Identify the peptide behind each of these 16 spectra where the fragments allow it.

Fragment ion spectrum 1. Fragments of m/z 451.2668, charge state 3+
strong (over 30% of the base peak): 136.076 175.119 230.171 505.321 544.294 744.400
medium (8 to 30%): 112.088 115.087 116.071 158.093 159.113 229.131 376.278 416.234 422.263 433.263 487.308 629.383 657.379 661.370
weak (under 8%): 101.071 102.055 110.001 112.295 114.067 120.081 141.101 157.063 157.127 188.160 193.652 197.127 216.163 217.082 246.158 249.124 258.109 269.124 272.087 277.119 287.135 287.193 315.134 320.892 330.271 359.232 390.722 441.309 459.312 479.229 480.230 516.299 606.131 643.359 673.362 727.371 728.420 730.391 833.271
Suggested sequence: no confident match

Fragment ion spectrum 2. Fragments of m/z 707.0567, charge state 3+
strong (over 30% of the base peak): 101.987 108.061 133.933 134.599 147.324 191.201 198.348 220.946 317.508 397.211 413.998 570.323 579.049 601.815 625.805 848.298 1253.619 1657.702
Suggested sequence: unidentified

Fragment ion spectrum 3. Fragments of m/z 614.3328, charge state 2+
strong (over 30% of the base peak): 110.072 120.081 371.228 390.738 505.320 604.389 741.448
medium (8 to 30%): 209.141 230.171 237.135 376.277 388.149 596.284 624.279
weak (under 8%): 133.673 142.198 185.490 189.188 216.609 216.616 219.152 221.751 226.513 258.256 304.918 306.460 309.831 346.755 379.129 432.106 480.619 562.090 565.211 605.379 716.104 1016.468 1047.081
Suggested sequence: no peptide assigned

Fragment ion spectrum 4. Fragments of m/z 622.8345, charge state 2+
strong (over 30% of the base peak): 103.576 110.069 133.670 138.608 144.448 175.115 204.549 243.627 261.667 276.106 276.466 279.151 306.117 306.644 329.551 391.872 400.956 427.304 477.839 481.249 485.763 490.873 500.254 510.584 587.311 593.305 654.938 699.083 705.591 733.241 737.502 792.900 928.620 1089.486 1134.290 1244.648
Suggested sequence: no confident match

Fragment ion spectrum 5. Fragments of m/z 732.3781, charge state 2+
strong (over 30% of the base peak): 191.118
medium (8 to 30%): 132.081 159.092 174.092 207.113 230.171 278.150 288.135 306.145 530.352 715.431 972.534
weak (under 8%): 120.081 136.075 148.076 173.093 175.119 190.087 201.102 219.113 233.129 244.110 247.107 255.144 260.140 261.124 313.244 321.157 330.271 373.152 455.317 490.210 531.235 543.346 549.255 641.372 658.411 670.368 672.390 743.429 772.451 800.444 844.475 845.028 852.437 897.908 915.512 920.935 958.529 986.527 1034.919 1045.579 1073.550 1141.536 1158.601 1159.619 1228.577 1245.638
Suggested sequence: not identified

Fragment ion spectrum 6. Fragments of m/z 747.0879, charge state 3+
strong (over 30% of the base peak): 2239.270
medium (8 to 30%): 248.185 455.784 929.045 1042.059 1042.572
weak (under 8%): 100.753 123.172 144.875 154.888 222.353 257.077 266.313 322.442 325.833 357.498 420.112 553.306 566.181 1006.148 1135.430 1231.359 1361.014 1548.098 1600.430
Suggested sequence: unknown

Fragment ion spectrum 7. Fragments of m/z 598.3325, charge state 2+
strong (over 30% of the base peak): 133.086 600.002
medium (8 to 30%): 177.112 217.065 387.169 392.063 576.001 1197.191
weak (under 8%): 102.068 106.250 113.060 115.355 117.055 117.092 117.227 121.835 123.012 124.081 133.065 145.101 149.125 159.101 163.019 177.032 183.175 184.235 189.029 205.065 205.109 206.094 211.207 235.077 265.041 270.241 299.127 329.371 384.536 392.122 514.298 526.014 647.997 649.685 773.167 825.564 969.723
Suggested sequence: no reliable match

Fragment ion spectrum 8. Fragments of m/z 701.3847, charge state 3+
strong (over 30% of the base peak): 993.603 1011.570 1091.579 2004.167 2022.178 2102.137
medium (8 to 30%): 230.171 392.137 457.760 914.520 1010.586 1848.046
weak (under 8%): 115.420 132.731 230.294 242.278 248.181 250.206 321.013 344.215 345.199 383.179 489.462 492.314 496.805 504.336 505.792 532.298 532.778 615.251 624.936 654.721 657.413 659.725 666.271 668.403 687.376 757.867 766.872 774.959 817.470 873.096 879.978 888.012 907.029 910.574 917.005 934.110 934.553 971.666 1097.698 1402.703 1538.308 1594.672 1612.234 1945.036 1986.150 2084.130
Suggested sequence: no reliable match

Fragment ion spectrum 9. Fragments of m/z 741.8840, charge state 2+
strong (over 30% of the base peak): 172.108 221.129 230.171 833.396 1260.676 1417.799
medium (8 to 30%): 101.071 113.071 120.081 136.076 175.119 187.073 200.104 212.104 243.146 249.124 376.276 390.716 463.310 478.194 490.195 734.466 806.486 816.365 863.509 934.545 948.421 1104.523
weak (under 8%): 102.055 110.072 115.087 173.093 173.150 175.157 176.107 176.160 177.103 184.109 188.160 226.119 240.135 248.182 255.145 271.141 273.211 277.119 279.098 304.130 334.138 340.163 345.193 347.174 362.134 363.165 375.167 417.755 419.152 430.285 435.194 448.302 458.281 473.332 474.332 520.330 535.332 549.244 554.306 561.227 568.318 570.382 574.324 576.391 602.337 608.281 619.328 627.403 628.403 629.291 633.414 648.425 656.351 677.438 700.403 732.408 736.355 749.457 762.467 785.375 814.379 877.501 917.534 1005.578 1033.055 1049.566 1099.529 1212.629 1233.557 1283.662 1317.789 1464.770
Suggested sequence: no reliable match

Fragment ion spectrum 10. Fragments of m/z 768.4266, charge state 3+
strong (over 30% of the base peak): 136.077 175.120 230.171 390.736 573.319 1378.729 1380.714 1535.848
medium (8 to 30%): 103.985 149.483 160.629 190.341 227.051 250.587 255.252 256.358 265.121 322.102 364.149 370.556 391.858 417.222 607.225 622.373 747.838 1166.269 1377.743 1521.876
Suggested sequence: unassigned

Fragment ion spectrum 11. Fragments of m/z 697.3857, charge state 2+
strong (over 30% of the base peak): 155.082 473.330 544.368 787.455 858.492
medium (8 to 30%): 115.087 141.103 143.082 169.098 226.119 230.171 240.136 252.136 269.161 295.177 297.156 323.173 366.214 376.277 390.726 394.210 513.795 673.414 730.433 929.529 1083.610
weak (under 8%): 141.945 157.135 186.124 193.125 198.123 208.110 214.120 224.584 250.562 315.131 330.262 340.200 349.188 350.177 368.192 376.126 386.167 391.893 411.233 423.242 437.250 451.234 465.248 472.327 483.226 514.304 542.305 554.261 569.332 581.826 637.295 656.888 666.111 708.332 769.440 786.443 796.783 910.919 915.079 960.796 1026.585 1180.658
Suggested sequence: no reliable match

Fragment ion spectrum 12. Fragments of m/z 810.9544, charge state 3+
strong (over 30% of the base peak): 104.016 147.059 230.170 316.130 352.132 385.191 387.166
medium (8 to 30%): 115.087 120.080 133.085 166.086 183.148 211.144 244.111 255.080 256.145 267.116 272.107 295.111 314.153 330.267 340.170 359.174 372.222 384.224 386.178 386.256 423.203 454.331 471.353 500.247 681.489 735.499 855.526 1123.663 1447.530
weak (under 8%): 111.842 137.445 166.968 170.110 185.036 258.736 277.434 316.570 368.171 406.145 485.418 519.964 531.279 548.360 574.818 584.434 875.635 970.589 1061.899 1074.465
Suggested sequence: none found

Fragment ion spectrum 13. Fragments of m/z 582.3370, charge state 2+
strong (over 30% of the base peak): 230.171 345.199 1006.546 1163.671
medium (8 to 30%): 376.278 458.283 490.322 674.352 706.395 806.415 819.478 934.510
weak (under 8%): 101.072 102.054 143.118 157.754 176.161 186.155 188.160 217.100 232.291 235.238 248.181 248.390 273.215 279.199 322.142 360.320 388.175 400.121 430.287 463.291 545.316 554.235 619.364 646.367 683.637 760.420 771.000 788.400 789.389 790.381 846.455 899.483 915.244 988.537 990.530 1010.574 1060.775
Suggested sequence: unassigned

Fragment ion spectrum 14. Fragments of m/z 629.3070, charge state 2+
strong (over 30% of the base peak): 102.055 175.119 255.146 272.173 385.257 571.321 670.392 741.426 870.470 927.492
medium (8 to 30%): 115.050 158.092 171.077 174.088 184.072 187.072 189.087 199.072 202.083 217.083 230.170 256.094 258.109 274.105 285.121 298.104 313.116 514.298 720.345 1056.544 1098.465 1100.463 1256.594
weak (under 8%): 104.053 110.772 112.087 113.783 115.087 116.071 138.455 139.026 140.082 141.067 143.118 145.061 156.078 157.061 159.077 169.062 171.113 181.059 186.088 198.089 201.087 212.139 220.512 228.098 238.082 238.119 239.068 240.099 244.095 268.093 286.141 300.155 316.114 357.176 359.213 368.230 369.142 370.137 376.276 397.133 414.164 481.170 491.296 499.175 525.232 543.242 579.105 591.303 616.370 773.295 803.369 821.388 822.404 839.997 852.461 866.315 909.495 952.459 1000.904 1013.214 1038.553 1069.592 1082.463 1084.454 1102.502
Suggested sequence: no reliable match

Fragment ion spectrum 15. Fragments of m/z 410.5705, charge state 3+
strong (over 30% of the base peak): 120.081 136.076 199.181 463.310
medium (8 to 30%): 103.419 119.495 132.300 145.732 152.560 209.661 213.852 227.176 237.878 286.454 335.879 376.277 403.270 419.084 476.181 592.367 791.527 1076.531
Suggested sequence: none found

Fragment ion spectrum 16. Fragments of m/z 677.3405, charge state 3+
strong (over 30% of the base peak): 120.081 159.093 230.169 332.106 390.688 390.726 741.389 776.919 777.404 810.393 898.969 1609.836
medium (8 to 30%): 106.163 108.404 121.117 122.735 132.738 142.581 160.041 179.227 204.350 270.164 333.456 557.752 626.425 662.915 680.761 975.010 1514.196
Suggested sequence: unidentified

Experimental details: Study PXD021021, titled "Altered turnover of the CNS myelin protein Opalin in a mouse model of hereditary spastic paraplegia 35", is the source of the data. Source organism: Mus musculus. Protease: trypsin. MS instrument: LTQ Orbitrap Velos. Fragment peaks have been charge-reduced to 1+ wherever their charge could be determined.